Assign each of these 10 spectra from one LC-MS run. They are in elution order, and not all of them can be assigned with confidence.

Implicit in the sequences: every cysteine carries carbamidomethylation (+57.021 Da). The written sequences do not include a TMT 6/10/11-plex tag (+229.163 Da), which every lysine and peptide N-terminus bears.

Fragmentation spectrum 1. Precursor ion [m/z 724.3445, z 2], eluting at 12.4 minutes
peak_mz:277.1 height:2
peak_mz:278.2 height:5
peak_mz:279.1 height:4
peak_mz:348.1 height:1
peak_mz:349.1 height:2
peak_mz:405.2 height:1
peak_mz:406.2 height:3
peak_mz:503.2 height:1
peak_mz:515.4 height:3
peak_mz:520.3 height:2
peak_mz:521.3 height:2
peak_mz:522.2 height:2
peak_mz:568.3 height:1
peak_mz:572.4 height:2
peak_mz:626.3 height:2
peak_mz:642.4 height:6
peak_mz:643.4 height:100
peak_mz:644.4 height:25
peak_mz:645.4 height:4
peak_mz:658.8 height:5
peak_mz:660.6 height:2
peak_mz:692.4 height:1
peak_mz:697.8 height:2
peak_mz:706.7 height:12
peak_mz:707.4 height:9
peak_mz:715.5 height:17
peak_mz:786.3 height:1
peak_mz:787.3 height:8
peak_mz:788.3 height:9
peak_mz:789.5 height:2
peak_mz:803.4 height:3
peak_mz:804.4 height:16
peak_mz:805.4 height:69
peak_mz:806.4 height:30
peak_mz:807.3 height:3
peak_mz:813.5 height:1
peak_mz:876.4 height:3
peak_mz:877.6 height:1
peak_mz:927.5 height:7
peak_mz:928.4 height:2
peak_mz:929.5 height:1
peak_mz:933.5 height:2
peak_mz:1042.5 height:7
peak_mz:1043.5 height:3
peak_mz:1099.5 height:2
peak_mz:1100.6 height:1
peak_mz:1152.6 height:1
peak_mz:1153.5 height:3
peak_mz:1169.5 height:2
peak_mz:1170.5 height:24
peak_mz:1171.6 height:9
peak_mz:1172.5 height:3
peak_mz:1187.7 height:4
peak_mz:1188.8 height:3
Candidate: unknown

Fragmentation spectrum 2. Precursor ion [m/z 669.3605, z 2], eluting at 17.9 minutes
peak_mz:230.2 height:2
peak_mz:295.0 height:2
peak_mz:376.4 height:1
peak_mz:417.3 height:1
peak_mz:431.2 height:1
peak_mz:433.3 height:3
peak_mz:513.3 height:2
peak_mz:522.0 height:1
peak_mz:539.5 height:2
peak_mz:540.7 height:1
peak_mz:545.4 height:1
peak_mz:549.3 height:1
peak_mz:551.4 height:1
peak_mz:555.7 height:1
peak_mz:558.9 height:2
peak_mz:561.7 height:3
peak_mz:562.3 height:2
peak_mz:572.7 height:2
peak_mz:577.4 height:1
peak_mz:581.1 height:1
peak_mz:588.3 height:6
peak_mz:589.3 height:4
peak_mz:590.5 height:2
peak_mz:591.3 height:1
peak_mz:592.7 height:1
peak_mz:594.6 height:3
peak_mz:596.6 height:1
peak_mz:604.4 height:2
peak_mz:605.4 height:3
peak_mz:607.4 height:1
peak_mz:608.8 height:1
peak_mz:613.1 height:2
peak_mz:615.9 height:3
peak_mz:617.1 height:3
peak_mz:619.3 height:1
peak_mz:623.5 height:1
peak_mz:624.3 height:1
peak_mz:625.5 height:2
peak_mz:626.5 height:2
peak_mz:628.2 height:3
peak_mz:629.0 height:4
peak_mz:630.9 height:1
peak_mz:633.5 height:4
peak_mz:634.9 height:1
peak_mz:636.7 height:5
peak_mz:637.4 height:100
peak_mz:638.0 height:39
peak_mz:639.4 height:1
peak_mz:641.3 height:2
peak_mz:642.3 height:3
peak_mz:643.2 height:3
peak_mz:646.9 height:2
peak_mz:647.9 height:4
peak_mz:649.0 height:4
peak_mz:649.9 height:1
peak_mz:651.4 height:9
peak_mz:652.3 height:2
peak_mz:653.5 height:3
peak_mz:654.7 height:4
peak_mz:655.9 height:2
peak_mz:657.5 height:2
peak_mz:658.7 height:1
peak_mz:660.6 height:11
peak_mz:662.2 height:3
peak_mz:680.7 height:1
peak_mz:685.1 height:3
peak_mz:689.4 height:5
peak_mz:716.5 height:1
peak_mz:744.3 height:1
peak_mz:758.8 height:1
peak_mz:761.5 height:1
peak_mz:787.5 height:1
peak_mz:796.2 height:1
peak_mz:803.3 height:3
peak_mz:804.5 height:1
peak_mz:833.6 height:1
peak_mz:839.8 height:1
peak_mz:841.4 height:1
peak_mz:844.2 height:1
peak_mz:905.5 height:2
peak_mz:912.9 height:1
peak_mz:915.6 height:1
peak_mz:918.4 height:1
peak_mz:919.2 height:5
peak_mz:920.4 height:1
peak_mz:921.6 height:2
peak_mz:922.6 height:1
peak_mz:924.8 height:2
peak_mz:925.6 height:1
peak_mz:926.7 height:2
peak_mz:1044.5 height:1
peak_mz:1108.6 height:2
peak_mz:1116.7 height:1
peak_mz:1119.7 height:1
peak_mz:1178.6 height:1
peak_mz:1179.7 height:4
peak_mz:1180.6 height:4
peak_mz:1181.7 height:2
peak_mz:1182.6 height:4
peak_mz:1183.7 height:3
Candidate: AM[Oxidation]EQAEGK
Confidence in the match: 0.40
Not ruled out: none in contention
Peak assignments: 433.3 -> y2 +GK; 633.5 -> y4 +AE; 905.5 -> b6; 660.6 -> parent-H2O 2+

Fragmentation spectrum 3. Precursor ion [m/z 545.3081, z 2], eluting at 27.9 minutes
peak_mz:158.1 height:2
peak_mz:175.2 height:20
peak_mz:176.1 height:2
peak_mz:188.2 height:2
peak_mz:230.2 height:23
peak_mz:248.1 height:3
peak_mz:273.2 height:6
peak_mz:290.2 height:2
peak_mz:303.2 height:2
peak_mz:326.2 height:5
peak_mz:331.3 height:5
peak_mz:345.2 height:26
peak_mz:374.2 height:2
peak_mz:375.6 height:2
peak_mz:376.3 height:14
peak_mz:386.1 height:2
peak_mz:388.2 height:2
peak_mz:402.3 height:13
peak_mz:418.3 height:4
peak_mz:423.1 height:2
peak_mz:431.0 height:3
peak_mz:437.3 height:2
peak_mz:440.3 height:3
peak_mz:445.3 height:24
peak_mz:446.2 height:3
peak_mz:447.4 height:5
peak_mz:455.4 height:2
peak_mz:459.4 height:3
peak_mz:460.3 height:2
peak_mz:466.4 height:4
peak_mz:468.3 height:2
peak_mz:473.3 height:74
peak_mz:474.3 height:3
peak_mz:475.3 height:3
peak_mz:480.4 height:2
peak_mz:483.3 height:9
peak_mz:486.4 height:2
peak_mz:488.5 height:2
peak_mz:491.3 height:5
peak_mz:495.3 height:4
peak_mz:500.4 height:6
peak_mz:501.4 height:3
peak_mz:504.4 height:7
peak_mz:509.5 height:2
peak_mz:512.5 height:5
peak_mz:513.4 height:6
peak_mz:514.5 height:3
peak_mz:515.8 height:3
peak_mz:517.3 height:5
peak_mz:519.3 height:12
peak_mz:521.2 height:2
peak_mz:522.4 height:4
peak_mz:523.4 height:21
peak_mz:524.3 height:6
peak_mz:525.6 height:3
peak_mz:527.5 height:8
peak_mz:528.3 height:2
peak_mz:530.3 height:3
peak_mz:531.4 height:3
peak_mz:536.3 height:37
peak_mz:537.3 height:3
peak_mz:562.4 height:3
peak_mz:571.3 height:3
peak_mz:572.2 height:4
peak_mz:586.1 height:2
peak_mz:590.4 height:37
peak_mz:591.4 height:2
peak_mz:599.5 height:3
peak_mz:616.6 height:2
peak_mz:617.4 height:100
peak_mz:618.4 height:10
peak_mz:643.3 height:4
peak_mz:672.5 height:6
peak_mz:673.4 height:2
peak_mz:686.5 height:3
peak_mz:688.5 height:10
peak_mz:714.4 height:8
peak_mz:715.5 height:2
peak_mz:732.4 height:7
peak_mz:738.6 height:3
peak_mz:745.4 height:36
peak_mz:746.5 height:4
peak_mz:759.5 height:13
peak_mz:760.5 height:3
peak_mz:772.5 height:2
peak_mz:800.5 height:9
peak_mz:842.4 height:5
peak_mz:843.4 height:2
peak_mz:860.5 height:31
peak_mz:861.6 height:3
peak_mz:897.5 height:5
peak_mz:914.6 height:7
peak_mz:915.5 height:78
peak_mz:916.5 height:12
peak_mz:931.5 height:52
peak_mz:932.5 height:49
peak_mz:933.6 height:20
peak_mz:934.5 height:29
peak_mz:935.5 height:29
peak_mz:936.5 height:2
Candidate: TSTAPLDR
Confidence in the match: 0.80
Not ruled out: none in contention
Peak assignments: 175.2 -> y1 +R; 290.2 -> y2 +D; 500.4 -> y4 +PL; 571.3 -> y5 +A; 672.5 -> y6 +T; 759.5 -> y7 +S; 331.3 -> b1 +T; 418.3 -> b2 +S; 519.3 -> b3 +T; 590.4 -> b4 +A; 800.5 -> b6 +PL; 915.5 -> b7 +D; 273.2 -> y2-NH3; 483.3 -> y4-NH3; 897.5 -> b7-H2O; 303.2 -> a1; 491.3 -> a3; 562.4 -> a4; 536.3 -> parent-H2O 2+; 591.4 -> b4 M+1; 673.4 -> y6 M+1; 760.5 -> y7 M+1; 916.5 -> b7 M+1

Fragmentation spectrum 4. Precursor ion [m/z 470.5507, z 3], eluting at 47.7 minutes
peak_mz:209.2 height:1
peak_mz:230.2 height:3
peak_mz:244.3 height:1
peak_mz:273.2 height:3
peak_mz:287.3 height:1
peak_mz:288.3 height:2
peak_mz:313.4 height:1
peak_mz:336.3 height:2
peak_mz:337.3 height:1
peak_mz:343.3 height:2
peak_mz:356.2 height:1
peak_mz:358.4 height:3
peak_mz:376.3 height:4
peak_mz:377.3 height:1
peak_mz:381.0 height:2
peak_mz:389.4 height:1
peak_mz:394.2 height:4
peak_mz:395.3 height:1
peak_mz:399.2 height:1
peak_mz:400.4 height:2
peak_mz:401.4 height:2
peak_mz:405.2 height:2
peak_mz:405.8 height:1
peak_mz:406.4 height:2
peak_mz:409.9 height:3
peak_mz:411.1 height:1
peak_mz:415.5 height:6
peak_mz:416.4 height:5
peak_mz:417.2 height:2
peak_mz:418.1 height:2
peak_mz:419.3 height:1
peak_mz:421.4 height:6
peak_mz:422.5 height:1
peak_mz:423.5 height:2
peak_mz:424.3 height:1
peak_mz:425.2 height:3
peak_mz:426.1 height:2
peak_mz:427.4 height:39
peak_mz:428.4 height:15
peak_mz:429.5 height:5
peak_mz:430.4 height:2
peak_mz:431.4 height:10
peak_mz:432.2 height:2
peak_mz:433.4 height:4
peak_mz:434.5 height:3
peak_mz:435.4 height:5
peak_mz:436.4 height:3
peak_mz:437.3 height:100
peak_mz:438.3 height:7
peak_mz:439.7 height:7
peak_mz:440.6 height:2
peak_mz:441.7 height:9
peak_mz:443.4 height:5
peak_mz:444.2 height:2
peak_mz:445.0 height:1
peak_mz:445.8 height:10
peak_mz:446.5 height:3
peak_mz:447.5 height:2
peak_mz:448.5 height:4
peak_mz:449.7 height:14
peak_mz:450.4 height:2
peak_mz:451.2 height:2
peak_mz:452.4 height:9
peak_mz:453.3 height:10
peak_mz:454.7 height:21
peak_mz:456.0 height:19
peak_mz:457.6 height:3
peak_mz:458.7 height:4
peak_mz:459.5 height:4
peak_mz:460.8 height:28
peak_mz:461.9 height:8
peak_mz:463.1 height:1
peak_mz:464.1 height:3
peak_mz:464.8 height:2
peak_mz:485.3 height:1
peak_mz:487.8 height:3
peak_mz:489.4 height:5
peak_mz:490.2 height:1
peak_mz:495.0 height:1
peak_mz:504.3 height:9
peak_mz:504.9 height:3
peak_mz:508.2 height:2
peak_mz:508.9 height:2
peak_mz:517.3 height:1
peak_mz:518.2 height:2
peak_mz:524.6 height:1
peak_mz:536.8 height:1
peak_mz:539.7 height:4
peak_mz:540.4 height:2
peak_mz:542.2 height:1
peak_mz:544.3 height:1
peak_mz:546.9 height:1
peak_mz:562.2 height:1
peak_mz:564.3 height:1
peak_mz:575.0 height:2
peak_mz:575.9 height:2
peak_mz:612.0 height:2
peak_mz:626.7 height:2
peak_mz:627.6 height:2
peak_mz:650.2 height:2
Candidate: unknown

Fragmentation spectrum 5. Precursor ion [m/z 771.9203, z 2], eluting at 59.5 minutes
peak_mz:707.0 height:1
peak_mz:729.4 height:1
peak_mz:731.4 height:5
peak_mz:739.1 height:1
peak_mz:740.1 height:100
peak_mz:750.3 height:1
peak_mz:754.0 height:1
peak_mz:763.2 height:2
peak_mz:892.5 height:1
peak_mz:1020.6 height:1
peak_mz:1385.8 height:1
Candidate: GTNNLYQM[Oxidation]K
Confidence in the match: 0.90
Not ruled out: none in contention
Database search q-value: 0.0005
Peak assignments: 729.4 -> b5; 892.5 -> b6 +Y; 1020.6 -> b7 +Q

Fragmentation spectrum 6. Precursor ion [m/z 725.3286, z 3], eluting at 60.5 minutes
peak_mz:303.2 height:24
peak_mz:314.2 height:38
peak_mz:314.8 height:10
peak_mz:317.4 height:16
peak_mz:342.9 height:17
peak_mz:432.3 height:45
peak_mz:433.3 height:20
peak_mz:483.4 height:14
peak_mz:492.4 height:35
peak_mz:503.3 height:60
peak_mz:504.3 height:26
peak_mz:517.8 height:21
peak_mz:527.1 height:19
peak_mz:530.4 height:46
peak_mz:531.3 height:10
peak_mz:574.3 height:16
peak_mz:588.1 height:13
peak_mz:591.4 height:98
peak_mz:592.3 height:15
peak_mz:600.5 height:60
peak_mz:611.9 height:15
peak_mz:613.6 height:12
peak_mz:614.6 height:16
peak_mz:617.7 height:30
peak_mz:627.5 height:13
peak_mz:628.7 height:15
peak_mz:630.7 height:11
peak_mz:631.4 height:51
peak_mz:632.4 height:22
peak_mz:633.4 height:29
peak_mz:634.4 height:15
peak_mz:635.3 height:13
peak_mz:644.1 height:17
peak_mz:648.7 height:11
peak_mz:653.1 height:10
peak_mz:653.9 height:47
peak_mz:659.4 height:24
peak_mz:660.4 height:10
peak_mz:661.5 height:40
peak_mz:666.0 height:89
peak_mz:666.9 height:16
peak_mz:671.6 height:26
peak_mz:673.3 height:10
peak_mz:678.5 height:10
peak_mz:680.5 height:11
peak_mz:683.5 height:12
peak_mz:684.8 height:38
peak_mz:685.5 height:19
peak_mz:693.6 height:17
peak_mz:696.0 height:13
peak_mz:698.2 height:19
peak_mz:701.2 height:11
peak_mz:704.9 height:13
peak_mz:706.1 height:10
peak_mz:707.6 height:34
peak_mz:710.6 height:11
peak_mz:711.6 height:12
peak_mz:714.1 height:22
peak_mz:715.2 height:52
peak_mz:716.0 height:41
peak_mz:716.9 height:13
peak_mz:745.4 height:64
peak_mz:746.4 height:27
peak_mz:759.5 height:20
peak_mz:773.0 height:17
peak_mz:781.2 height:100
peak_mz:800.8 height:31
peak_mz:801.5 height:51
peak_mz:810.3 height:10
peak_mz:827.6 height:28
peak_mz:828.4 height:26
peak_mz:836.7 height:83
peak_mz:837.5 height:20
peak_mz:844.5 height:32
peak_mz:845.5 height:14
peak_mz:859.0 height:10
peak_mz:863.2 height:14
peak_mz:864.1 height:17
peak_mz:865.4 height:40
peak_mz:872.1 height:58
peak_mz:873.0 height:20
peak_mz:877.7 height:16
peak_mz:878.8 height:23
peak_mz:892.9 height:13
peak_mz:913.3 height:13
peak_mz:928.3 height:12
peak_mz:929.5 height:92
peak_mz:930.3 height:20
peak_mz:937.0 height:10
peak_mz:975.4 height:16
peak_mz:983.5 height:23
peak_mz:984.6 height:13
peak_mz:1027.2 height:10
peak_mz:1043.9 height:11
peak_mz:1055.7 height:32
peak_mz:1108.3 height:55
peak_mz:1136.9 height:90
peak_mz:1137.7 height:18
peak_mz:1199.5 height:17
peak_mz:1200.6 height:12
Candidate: M[Oxidation]AGTM[Oxidation]ETSEMVNGAAEQR
Confidence in the match: 0.90
Not ruled out: none in contention
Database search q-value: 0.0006
Protein match: Spectrin beta chain, non-erythrocytic 1 (Sptbn1, Q62261)
Protein's organism: Mus musculus
Peak assignments: 303.2 -> y2 +QR; 432.3 -> y3 +E; 503.3 -> y4 +A; 574.3 -> y5 +A; 631.4 -> y6 +G; 745.4 -> y7 +N; 844.5 -> y8 +V; 975.4 -> y9 +M; 711.6 -> y13 2+; 864.1 -> y16 2+ +GTM[Oxidation]; 983.5 -> b7; 1199.5 -> b9 +SE; 600.5 -> b9 2+; 666.0 -> b10 2+ +M; 715.2 -> b11 2+ +V; 800.8 -> b13 2+ +NG; 836.7 -> b14 2+ +A; 872.1 -> b15 2+ +A; 591.4 -> b9-H2O 2+; 504.3 -> y4 M+1; 632.4 -> y6 M+1; 746.4 -> y7 M+1; 845.5 -> y8 M+1; 984.6 -> b7 M+1; 1200.6 -> b9 M+1

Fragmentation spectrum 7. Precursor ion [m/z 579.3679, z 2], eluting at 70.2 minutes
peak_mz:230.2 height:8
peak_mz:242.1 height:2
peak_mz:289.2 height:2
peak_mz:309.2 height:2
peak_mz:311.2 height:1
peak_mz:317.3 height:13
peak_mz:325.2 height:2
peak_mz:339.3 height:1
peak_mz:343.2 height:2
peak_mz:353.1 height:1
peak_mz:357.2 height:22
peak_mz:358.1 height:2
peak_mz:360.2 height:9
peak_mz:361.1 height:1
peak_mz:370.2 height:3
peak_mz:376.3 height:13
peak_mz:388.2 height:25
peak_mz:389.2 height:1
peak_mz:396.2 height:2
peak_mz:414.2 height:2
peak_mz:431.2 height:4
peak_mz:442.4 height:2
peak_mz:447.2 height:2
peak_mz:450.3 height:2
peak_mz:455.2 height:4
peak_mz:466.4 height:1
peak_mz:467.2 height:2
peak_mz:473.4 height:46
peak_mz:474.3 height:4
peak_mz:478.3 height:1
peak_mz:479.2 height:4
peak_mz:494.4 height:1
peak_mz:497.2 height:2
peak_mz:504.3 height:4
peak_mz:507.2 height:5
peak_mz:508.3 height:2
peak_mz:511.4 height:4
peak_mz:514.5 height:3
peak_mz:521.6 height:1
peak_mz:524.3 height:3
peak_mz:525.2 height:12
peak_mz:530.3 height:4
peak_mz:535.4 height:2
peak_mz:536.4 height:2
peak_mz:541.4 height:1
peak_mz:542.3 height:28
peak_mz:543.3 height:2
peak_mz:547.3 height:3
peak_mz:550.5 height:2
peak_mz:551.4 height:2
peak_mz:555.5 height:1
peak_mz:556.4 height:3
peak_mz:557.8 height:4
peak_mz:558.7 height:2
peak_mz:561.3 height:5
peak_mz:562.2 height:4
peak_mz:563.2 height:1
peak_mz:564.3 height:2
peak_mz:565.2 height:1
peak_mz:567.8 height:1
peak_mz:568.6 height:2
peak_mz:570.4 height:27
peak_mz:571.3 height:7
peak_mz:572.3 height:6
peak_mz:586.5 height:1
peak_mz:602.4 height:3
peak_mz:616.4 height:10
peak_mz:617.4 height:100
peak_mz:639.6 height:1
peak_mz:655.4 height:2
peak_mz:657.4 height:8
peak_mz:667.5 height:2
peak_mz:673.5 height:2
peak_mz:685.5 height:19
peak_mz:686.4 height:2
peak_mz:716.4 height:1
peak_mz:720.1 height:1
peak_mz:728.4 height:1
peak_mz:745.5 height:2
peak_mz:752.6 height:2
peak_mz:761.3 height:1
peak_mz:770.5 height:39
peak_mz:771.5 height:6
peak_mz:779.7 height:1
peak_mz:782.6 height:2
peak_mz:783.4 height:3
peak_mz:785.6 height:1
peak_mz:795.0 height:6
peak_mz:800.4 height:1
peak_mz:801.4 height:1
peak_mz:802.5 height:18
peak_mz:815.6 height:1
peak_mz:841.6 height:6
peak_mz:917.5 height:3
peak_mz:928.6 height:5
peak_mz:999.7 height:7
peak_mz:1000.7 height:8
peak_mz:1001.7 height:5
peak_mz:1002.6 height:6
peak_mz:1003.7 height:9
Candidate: SAPSIPK
Confidence in the match: 0.85
Not ruled out: none in contention
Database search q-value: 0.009
Protein match: Malate dehydrogenase, cytoplasmic (Mdh1, P14152)
Protein's organism: Mus musculus
Peak assignments: 376.3 -> y1 +K; 473.4 -> y2 +P; 770.5 -> y5 +PSI; 841.6 -> y6 +A; 317.3 -> b1 +S; 388.2 -> b2 +A; 685.5 -> b5 +PSI; 370.2 -> b2-H2O; 667.5 -> b5-H2O; 289.2 -> a1; 360.2 -> a2; 657.4 -> a5; 570.4 -> parent-H2O 2+; 389.2 -> b2 M+1; 474.3 -> y2 M+1; 686.4 -> b5 M+1; 771.5 -> y5 M+1

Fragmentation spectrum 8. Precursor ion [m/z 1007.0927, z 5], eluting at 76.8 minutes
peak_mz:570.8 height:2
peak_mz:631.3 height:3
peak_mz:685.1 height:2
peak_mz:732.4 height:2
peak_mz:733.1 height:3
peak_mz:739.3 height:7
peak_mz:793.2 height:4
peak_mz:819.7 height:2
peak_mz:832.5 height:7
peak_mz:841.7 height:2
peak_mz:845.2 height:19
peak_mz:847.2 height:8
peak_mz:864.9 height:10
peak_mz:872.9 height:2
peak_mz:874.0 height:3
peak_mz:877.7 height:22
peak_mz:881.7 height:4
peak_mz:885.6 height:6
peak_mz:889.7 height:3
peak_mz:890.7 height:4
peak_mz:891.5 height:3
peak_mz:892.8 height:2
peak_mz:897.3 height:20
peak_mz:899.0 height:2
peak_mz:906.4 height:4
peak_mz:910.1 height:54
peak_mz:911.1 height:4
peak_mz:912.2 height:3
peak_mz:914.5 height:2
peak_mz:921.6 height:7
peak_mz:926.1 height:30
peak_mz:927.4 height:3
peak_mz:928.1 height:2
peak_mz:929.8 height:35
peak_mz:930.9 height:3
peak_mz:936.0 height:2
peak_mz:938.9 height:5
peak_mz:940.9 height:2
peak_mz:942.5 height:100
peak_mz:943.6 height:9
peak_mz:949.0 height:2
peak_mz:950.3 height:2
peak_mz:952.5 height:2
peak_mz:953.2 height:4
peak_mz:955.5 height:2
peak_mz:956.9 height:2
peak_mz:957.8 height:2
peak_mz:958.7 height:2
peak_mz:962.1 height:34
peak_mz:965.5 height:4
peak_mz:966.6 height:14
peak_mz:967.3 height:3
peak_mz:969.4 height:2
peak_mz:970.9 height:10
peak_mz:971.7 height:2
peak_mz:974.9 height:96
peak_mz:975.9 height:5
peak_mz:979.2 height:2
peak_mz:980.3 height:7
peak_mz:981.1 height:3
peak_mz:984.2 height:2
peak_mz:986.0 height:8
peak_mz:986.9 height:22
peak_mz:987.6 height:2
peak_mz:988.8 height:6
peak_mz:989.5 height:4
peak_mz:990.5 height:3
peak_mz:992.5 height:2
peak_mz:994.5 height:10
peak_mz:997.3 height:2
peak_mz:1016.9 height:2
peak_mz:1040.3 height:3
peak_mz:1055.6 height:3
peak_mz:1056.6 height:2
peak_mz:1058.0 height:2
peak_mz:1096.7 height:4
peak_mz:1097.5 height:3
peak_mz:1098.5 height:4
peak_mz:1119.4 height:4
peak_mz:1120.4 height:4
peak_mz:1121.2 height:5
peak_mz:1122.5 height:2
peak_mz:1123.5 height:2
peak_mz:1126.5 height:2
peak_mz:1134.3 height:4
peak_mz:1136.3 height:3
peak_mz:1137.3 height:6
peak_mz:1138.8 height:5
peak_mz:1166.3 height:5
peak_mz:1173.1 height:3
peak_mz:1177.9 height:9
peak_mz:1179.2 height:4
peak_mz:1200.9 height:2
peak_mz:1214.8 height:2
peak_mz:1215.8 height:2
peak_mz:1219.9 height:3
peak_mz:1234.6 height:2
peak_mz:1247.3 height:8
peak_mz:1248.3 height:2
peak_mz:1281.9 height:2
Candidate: not identified

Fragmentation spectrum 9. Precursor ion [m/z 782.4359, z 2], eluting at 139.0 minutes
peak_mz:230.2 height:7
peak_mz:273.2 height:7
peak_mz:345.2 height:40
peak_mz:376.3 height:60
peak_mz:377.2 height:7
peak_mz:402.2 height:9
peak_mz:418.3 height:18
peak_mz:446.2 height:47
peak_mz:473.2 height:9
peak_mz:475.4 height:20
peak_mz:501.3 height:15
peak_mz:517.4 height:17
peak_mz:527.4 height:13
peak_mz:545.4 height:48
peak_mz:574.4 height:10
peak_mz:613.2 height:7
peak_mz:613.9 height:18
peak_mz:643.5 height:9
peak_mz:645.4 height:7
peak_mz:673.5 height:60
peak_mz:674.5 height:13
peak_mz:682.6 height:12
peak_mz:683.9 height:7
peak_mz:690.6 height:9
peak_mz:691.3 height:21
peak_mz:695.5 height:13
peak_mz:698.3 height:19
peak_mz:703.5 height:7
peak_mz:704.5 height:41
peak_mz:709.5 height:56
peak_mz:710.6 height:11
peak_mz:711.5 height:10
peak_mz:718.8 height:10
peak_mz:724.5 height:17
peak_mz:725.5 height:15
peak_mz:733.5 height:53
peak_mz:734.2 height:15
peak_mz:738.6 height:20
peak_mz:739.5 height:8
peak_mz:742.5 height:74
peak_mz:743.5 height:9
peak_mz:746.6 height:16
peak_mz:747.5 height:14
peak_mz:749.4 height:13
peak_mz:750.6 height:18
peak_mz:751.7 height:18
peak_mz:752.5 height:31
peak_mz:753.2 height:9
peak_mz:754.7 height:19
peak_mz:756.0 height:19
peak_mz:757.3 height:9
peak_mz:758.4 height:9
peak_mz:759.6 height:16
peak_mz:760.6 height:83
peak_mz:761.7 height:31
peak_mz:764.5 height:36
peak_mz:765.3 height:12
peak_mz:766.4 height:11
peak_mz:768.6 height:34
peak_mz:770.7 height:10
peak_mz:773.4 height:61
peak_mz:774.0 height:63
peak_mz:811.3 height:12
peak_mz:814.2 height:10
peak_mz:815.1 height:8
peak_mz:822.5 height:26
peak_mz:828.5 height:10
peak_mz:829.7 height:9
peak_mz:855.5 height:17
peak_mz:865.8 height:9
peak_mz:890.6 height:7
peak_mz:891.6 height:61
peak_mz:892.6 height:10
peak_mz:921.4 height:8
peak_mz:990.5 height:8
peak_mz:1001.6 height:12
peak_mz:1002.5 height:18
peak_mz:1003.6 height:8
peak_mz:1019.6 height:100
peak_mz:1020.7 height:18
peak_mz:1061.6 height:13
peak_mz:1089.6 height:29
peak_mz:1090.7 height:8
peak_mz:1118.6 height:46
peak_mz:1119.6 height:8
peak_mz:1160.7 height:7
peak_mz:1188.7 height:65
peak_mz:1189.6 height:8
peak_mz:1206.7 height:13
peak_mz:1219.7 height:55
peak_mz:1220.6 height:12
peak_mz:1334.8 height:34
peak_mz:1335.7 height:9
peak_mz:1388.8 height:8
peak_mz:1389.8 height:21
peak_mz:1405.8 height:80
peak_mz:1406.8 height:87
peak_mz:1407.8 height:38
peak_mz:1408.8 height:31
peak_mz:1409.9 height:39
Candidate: no reliable match

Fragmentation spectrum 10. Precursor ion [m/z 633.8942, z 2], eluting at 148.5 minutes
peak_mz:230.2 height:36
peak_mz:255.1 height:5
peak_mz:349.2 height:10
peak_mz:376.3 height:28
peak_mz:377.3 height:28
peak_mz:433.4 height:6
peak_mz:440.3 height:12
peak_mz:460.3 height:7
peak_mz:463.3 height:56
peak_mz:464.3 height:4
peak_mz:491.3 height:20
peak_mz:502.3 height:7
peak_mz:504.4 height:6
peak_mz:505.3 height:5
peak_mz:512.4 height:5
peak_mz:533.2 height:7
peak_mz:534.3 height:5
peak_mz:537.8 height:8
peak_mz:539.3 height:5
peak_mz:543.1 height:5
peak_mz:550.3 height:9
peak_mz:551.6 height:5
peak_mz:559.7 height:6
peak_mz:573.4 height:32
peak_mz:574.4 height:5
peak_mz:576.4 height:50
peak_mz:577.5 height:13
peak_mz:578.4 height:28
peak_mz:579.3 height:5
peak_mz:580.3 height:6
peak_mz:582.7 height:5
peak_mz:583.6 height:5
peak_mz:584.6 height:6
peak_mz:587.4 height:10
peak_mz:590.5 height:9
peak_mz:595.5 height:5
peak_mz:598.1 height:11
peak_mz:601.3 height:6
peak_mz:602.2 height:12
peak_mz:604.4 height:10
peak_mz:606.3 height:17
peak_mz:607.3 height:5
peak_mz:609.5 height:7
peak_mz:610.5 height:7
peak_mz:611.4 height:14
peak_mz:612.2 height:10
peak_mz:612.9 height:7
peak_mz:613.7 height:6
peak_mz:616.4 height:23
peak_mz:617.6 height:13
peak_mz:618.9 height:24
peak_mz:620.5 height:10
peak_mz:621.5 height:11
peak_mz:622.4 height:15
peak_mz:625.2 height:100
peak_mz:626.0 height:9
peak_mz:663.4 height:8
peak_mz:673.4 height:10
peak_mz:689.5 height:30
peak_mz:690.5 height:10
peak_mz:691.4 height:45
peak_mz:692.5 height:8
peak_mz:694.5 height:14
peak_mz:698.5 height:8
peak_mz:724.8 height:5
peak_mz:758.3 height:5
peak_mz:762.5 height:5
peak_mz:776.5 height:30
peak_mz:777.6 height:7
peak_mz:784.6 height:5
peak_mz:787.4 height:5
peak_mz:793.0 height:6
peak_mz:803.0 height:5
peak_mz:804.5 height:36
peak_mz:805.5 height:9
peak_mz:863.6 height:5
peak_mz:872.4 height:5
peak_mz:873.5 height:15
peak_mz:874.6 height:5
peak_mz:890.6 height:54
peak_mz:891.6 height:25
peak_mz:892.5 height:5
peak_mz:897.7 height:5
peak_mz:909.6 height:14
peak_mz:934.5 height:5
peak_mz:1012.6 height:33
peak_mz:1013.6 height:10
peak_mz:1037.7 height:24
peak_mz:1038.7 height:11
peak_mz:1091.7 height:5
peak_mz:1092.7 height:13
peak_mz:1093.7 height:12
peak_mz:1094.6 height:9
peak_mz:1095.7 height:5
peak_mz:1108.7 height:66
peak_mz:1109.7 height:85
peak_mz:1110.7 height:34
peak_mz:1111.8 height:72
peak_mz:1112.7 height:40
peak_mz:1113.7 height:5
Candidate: FLNSISK
Confidence in the match: 0.85
Not ruled out: none in contention
Peak assignments: 376.3 -> y1 +K; 463.3 -> y2 +S; 890.6 -> y6; 377.3 -> b1 +F; 604.4 -> b3 +LN; 691.4 -> b4 +S; 804.5 -> b5 +I; 587.4 -> b3-NH3; 673.4 -> b4-H2O; 349.2 -> a1; 776.5 -> a5; 576.4 -> y3 or a3; 873.5 -> b6-H2O or y6-NH3; 625.2 -> parent-H2O 2+; 464.3 -> y2 M+1; 692.5 -> b4 M+1; 805.5 -> b5 M+1

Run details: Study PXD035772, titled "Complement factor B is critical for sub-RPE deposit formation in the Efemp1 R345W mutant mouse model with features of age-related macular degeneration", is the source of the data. This one is from Mus musculus. Digestion: trypsin. How were the spectra acquired? On Orbitrap Fusion Lumos, using CID. Fragment masses are of low resolution, good to about 0.5 m/z.